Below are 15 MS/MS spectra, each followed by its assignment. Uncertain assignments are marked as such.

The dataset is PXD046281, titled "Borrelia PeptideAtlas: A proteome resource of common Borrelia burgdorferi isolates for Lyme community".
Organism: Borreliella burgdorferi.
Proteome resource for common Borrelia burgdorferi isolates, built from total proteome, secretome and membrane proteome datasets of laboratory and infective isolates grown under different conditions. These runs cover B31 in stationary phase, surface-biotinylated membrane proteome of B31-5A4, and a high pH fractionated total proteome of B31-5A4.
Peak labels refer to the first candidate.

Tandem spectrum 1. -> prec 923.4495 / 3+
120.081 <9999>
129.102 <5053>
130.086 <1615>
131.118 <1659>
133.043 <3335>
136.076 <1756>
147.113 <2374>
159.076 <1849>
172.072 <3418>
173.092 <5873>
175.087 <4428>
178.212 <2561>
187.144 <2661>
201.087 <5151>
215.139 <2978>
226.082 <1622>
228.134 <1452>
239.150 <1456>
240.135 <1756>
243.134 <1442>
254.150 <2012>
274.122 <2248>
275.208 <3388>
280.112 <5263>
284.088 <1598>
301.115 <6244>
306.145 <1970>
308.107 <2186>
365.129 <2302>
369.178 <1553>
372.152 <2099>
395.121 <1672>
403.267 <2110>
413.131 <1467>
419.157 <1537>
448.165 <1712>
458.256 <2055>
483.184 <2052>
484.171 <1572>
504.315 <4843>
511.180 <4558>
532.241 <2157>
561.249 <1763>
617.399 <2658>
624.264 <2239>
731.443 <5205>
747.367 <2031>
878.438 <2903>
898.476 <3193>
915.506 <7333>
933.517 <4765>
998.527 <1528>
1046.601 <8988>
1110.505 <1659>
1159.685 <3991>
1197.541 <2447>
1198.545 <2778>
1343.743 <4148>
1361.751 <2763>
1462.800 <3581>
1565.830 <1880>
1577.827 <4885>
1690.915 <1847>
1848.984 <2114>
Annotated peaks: no ion series assigned
First choice: unknown

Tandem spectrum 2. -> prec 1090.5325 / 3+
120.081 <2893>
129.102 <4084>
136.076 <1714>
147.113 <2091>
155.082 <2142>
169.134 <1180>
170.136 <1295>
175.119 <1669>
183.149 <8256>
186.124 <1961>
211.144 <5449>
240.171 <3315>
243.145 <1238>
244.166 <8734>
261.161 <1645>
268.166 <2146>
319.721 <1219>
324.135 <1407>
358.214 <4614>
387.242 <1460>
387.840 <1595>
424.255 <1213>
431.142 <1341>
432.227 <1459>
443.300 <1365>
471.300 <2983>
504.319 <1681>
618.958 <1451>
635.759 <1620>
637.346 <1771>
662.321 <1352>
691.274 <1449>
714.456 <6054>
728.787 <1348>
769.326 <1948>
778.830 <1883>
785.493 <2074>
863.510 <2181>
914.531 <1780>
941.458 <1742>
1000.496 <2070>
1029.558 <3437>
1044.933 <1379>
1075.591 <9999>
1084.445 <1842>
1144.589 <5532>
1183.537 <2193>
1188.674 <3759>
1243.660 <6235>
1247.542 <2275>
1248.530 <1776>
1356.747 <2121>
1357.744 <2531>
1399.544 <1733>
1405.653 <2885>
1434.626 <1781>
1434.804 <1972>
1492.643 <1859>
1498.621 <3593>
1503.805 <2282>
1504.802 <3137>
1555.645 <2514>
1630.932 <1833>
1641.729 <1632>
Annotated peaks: no ion series assigned
First choice: no peptide assigned

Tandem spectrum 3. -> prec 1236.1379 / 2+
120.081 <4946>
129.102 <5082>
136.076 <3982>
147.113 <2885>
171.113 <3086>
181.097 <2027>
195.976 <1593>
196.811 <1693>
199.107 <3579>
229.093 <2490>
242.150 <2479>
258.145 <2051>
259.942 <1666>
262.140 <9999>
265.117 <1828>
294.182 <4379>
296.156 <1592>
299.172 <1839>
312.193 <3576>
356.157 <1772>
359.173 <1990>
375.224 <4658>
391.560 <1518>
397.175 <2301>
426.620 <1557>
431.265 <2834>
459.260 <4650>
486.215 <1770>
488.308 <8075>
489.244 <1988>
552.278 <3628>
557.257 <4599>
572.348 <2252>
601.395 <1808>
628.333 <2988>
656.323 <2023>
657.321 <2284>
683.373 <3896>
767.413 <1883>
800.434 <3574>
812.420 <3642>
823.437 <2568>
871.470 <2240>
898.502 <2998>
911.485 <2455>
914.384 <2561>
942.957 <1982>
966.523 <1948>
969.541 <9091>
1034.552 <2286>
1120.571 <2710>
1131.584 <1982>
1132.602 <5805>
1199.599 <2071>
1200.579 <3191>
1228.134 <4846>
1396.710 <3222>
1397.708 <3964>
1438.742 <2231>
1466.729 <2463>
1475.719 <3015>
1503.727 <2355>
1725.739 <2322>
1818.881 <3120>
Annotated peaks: no ion series assigned
First choice: none found

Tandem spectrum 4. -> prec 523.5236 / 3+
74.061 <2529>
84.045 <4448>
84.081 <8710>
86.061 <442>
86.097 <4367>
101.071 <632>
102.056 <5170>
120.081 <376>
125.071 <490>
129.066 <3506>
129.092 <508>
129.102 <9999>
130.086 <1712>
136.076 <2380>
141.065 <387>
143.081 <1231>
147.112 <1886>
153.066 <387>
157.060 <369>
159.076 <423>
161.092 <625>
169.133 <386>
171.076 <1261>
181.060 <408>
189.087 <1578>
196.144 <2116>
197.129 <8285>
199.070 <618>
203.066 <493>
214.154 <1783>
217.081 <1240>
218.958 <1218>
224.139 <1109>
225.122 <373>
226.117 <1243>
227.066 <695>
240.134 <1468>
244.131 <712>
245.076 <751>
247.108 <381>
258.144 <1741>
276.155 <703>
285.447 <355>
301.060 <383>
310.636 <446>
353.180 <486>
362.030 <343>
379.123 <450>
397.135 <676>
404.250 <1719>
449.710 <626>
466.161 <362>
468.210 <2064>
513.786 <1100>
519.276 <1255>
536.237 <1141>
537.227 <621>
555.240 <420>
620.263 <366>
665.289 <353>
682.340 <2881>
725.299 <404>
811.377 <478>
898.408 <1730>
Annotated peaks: no ion series assigned
First choice: no reliable match

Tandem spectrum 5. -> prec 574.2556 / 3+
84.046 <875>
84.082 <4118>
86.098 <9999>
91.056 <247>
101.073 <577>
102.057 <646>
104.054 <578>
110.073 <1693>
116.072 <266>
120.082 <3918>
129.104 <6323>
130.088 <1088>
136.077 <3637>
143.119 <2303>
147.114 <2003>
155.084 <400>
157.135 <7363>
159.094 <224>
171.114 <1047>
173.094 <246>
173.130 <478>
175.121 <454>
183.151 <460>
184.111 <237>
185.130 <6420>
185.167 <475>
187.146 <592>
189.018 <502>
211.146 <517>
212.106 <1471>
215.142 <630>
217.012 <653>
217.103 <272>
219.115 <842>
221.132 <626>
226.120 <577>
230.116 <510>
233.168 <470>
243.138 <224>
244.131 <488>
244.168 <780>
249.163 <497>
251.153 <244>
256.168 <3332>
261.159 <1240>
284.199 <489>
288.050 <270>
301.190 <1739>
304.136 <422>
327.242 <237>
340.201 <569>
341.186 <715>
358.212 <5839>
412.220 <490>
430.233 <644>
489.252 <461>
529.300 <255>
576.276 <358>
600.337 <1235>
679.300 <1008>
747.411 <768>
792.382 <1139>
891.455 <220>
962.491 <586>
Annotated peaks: no ion series assigned
First choice: no peptide assigned

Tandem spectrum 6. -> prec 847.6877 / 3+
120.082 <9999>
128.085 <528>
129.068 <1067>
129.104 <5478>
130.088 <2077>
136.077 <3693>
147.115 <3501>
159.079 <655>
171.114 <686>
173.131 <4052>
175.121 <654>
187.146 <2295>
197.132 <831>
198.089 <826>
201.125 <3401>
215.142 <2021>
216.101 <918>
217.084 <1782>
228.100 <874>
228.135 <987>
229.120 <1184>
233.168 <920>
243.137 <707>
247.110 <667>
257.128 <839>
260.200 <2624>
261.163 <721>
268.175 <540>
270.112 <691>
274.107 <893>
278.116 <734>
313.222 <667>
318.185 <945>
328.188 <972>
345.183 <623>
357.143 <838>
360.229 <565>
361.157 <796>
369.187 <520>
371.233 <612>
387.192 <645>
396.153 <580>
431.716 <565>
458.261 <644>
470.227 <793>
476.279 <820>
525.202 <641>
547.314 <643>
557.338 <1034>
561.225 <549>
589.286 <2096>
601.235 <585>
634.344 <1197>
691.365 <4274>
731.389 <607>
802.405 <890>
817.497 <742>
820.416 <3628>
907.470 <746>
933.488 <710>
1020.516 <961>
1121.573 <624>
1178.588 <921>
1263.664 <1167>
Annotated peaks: no ion series assigned
First choice: no confident match

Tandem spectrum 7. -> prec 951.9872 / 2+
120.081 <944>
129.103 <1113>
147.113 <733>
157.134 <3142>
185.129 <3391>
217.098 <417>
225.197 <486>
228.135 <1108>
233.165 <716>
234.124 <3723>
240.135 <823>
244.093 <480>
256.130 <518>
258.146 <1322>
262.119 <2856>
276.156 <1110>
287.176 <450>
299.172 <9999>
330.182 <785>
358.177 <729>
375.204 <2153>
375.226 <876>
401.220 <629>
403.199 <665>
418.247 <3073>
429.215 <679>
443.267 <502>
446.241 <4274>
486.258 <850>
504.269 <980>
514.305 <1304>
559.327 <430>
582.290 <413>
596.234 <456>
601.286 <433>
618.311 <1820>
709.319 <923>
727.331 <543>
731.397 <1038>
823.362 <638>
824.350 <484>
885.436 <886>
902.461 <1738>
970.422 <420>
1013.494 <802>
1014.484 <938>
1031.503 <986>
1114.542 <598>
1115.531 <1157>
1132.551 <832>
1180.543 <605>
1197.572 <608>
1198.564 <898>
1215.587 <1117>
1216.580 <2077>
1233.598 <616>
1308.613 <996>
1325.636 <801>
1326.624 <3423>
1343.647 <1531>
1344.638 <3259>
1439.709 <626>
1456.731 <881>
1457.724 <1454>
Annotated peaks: no ion series assigned
First choice: unassigned

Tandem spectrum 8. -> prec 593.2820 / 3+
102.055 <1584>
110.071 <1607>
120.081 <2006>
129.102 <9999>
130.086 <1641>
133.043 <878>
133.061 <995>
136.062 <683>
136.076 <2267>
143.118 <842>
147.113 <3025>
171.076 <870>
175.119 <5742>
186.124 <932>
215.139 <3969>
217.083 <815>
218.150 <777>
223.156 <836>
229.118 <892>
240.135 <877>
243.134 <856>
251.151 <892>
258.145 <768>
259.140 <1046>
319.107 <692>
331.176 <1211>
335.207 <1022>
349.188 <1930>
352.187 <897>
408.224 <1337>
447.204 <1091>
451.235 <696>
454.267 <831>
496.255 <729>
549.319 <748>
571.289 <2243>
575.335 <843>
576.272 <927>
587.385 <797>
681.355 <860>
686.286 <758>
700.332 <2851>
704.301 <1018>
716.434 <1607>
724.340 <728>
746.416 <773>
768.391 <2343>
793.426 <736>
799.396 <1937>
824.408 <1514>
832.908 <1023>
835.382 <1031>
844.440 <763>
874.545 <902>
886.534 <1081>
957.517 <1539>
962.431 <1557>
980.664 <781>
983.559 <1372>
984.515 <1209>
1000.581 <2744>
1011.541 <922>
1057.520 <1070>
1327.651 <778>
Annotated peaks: no ion series assigned
First choice: none found

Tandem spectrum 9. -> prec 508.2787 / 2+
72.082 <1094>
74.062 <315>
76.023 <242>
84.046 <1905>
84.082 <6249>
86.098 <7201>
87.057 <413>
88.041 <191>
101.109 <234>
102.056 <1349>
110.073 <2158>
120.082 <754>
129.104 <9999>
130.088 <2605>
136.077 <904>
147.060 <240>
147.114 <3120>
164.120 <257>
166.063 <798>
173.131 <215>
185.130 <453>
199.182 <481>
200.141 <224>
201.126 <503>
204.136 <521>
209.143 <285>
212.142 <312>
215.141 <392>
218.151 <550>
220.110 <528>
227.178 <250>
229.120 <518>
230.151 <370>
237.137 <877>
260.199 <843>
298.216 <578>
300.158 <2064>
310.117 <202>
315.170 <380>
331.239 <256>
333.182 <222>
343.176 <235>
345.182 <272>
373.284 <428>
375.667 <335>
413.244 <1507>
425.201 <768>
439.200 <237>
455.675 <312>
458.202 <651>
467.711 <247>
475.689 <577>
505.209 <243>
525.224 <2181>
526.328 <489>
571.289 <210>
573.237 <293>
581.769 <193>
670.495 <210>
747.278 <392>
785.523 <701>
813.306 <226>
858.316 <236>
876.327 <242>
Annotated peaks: no ion series assigned
First choice: no confident match

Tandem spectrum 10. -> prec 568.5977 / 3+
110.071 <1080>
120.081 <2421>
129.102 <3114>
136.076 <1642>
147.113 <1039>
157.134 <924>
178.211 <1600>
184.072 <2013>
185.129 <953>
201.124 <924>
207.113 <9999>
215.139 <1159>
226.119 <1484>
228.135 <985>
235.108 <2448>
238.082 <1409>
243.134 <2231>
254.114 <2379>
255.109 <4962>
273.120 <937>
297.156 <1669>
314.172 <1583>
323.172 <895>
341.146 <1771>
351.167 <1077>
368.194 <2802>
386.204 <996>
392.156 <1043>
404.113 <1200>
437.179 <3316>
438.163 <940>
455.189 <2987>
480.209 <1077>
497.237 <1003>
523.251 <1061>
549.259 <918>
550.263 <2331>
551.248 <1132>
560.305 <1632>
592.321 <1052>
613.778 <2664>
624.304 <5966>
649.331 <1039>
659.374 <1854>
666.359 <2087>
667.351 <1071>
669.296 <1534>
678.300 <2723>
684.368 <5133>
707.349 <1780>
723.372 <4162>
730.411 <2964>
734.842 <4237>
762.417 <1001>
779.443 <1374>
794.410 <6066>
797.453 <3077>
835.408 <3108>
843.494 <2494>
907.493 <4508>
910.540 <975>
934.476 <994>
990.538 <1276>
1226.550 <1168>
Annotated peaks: no ion series assigned
First choice: unknown

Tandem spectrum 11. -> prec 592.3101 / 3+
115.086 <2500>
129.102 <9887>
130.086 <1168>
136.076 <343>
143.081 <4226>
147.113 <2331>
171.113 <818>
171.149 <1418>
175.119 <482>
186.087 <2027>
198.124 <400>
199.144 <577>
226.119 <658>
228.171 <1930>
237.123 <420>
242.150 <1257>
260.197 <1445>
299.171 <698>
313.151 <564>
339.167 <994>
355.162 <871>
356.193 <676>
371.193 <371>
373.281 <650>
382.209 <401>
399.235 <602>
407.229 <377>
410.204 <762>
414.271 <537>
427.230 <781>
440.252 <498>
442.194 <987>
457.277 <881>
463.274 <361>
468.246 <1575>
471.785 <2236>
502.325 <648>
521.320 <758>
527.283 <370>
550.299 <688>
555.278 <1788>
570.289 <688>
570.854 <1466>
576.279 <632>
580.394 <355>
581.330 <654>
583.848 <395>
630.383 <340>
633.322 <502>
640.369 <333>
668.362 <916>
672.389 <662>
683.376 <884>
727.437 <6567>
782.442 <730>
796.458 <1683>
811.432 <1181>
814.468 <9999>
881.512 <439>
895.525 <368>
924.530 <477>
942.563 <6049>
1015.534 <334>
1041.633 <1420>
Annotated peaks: no ion series assigned
First choice: unassigned

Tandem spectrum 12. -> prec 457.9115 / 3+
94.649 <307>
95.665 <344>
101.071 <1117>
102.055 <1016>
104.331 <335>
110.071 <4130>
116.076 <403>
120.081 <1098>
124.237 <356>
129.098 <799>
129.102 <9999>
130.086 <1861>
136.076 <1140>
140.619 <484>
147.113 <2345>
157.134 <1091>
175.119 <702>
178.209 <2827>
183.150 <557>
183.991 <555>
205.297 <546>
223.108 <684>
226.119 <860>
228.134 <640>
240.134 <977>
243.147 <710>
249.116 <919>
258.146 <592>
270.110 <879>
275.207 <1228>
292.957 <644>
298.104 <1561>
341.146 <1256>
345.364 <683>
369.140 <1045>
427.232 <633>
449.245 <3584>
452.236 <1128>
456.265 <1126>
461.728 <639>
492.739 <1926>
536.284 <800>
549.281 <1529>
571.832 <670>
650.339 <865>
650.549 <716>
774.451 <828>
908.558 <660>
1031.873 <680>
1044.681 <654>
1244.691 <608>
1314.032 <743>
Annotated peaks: no ion series assigned
First choice: no peptide assigned

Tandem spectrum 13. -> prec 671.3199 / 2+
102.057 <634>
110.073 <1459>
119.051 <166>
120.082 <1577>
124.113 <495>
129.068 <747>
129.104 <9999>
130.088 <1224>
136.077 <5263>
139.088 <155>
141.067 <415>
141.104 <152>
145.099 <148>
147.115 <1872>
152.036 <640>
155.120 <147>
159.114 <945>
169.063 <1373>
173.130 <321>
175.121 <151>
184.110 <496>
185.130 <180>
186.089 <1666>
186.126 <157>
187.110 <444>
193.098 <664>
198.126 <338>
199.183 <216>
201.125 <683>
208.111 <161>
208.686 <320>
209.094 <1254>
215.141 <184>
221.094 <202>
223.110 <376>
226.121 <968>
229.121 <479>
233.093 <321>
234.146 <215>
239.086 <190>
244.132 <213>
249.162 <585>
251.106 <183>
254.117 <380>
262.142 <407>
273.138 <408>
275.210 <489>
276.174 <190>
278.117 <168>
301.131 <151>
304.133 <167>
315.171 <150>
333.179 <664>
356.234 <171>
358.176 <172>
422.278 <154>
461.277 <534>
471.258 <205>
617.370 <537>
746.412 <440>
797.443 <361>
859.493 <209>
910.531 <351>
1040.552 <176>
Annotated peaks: no ion series assigned
First choice: unidentified

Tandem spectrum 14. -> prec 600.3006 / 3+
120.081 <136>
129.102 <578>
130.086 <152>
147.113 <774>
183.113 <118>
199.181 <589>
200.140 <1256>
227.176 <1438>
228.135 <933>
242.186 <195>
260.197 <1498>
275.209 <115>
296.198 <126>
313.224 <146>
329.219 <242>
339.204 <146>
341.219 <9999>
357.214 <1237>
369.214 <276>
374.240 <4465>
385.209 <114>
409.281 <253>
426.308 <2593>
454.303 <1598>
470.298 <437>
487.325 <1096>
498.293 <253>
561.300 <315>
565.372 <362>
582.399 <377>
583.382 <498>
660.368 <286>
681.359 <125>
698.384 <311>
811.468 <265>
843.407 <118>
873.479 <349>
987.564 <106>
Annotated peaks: no ion series assigned
First choice: unknown

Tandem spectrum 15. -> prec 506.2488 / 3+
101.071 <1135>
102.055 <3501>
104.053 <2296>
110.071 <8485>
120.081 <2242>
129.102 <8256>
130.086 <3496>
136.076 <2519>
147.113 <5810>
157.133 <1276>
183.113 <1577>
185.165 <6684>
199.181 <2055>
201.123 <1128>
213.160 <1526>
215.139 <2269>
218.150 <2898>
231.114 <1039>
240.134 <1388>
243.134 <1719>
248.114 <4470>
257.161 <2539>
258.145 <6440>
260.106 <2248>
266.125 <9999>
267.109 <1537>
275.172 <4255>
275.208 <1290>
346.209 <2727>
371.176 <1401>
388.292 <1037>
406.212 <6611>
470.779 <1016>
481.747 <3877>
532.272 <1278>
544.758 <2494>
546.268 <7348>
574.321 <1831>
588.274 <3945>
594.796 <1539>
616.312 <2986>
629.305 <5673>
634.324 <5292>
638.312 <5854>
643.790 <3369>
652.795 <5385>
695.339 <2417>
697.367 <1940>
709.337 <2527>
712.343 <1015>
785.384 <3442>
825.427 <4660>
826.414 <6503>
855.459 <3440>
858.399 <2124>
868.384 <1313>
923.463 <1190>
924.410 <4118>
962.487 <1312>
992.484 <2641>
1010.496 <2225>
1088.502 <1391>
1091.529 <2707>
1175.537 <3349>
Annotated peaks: no ion series assigned
First choice: no confident match